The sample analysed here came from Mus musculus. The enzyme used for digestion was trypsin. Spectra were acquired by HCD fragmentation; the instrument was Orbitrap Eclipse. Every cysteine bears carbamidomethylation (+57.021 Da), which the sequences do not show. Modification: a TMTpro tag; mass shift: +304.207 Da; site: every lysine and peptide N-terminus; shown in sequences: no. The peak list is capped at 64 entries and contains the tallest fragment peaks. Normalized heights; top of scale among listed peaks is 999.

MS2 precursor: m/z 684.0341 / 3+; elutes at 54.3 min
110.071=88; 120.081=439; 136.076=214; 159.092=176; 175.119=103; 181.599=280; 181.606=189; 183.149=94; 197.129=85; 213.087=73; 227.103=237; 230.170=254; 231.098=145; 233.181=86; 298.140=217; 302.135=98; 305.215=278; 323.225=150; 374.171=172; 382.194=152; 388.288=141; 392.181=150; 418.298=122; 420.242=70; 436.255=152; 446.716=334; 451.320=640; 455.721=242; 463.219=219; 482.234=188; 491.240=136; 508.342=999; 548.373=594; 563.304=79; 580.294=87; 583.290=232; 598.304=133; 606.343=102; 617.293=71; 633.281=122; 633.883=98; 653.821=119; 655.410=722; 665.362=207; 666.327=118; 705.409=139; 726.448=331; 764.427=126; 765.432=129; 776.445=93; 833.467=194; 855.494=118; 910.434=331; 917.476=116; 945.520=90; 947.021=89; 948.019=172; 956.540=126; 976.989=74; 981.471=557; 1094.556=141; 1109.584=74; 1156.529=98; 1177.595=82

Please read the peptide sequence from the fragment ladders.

Taking the precursor at m/z 684.0341 with its charge of 3+, we get a neutral mass of 2049.080 Da.

y-ion series, C-terminus onward, starting at 19.018 (water plus a proton):
y1 451.320: +432.302 = K(+304.21)
y2 508.342: +57.022 = G
y3 655.410: +147.068 = F
y4 726.448: +71.038 = A
y5 855.494: +129.046 = E
y6 956.540: +101.046 = T
MH+ - last y ion: 1093.55 = a gap, not read here

The b ions, taken from the N-terminus, build up from a proton (1.007):
b1 436.255: +435.248 = M with the terminal +304.21
b2 583.290: +147.035 = M(+15.99)
b? 910.434: +327.144 = a gap, not read here
b? 981.471: +71.037 = A
b? 1094.556: +113.085 = L/I

So far the sequence reads MM[+15.9949]{327.144}ALTEAFGK, with masses in place of the unread parts. Mass does not tell L from I, so L stands for either.

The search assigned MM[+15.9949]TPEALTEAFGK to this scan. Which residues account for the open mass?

TPE weighs 327.143, for the gap of 327.144.
Whole peptide: calculated 2049.077 Da, measured 2049.080.

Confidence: 0.95
Explained peaks: 508.342 [y2], 655.410 [y3], 451.320 [y1], 981.471 [b6], 120.081 [immonium F], 726.448 [y4], 910.434 [b5], 305.215 [tag ion], 583.290 [b2], 298.140 [int(PEA)], 436.255 [b1], 1094.556 [b7], 956.540 [y6], 855.494 [y5], 666.327 [b3-H2O], 917.476 [b6-CH4SO], 302.135 [int(TEA)], 1177.595 [b8-H2O]